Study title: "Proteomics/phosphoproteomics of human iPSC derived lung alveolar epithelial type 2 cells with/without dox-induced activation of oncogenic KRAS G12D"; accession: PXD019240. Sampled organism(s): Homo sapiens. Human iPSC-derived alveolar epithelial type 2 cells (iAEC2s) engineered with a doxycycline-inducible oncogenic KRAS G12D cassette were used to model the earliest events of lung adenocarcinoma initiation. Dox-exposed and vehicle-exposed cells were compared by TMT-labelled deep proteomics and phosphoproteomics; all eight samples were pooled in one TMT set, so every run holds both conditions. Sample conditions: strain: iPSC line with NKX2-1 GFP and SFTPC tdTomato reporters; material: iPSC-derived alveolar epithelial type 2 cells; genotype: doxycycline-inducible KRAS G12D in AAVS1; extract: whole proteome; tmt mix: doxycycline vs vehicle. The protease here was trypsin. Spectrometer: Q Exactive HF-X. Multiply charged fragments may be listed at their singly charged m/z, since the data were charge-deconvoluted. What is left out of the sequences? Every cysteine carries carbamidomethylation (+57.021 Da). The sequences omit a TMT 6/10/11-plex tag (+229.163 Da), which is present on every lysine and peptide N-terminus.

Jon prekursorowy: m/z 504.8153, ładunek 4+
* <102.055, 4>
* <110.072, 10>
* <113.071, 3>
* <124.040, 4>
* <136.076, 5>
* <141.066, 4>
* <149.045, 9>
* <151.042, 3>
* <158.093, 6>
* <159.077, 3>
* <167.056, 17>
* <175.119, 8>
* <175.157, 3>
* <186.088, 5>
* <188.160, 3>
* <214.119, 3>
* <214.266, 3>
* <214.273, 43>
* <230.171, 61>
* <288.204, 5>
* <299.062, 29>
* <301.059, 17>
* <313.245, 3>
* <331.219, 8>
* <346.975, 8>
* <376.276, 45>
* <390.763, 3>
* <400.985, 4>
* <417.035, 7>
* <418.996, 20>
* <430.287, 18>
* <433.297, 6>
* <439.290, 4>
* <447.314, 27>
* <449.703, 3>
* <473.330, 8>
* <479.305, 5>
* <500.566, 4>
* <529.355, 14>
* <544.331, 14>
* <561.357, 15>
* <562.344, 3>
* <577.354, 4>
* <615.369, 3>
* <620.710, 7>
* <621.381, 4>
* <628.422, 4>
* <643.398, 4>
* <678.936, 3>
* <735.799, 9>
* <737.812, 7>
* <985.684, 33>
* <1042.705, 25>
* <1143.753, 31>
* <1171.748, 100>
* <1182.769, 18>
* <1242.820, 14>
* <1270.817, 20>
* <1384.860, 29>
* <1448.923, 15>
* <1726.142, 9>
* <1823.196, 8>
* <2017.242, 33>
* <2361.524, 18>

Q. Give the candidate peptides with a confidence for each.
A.
  TVVVKGEVNANAK, very strong, 99%

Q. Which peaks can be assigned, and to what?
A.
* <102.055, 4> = imm. E
* <110.072, 10> = ?
* <113.071, 3> = ?
* <124.040, 4> = ?
* <136.076, 5> = ?
* <141.066, 4> = ?
* <149.045, 9> = ?
* <151.042, 3> = ?
* <158.093, 6> = int(NA-28)
* <159.077, 3> = ?
* <167.056, 17> = ?
* <175.119, 8> = ?
* <175.157, 3> = ?
* <186.088, 5> = int(NA)
* <188.160, 3> = ?
* <214.119, 3> = int(VN)
* <214.266, 3> = ?
* <214.273, 43> = ?
* <230.171, 61> = whole tag
* <288.204, 5> = ?
* <299.062, 29> = ?
* <301.059, 17> = ?
* <313.245, 3> = ?
* <331.219, 8> = b1
* <346.975, 8> = ?
* <376.276, 45> = y1
* <390.763, 3> = ?
* <400.985, 4> = ?
* <417.035, 7> = ?
* <418.996, 20> = ?
* <430.287, 18> = b2
* <433.297, 6> = ?
* <439.290, 4> = ?
* <447.314, 27> = y2
* <449.703, 3> = ?
* <473.330, 8> = ?
* <479.305, 5> = ?
* <500.566, 4> = prec-17^4+
* <529.355, 14> = b3
* <544.331, 14> = y3-17
* <561.357, 15> = y3
* <562.344, 3> = ?
* <577.354, 4> = ?
* <615.369, 3> = y4-17
* <620.710, 7> = ?
* <621.381, 4> = ?
* <628.422, 4> = b4
* <643.398, 4> = int(VKGE)
* <678.936, 3> = ?
* <735.799, 9> = ?
* <737.812, 7> = ?
* <985.684, 33> = b5
* <1042.705, 25> = b6
* <1143.753, 31> = a7
* <1171.748, 100> = b7
* <1182.769, 18> = ?
* <1242.820, 14> = a8
* <1270.817, 20> = b8
* <1384.860, 29> = b9
* <1448.923, 15> = ?
* <1726.142, 9> = ?
* <1823.196, 8> = ?
* <2017.242, 33> = ?
* <2361.524, 18> = ?

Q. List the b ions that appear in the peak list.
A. b1, b2, b3, b4, b5, b6, b7, b8 and b9.

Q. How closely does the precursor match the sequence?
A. The m/z should be 504.8160 in theory, so the error is -1.3 ppm.

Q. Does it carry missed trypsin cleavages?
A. Missed cleavages: 1; C-terminal to K5.

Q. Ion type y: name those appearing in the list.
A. y1, y2 and y3.